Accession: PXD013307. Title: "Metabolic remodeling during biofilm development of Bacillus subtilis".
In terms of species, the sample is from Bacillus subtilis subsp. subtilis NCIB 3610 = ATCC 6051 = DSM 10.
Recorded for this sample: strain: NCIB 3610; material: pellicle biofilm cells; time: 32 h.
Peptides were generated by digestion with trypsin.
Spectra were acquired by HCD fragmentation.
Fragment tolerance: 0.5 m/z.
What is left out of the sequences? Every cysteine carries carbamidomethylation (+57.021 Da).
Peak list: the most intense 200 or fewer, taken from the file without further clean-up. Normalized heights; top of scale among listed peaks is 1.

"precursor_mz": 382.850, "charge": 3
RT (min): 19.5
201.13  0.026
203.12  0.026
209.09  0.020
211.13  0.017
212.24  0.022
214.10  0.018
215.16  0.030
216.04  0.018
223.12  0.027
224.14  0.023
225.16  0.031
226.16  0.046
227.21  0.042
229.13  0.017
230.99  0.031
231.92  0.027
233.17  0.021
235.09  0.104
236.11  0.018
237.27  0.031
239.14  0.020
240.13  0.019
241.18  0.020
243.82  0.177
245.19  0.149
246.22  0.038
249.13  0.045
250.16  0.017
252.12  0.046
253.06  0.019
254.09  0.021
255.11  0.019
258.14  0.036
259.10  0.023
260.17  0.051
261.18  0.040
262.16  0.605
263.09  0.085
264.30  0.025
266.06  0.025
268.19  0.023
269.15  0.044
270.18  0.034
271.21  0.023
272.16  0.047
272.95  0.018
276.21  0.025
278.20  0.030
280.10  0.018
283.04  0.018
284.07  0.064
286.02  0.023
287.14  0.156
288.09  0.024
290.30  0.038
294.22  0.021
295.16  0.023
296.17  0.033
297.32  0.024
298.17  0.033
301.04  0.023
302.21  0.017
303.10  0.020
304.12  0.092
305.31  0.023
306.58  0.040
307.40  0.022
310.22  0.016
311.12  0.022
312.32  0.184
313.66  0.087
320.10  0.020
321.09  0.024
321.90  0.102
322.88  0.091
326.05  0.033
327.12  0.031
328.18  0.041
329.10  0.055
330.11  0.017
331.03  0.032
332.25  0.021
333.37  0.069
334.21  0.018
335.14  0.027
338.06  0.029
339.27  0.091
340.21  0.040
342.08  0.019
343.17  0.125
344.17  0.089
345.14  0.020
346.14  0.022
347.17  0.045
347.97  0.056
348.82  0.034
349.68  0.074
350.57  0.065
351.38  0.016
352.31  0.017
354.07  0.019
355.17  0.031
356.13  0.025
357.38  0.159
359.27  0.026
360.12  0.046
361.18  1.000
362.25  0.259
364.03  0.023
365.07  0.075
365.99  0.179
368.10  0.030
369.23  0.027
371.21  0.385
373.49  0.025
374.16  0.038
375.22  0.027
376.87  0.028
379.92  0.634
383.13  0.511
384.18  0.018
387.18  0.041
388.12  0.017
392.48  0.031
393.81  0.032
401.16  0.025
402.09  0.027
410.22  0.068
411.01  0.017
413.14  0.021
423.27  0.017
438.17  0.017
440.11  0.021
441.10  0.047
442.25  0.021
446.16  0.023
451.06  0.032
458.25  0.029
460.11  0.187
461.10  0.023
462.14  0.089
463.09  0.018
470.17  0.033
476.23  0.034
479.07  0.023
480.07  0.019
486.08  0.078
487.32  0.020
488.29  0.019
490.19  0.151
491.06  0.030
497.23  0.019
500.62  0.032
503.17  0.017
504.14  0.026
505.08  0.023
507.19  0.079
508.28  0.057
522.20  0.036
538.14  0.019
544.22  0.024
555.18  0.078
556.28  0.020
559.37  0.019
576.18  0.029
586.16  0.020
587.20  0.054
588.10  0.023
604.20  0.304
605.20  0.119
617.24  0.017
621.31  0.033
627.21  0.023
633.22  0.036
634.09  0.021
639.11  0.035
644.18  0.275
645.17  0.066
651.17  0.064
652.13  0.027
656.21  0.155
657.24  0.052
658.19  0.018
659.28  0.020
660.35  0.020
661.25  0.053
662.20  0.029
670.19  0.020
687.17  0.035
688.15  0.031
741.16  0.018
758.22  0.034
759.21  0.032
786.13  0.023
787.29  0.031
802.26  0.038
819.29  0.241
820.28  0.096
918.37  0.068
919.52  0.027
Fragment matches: {"312.32": "y(2) +HR", "555.18": "y(4) +NE", "656.21": "y(5) +T", "819.29": "y(6) +Y", "918.37": "y(7) +V", "460.11": "y(7)(2+)", "339.27": "y(8)(3+) +P", "556.28": "y(4) isotope", "657.24": "y(5) isotope", "820.28": "y(6) isotope", "919.52": "y(7) isotope"}
Possible sequences:
- MPVYTNEHR: probable
Modified residues: none
Calculated mass: 1145.5288 Da
Matched intensity: 10%
Backbone bonds with an ion: 6 of 8
Protein: Assimilatory nitrate reductase electron transfer subunit (nasB, P42433)
Protein positions: 602-610
Taxon: Bacillus subtilis
Neutral mass: 1145.528 Da
Order not shown by the fragments: N6-E7, H8-R9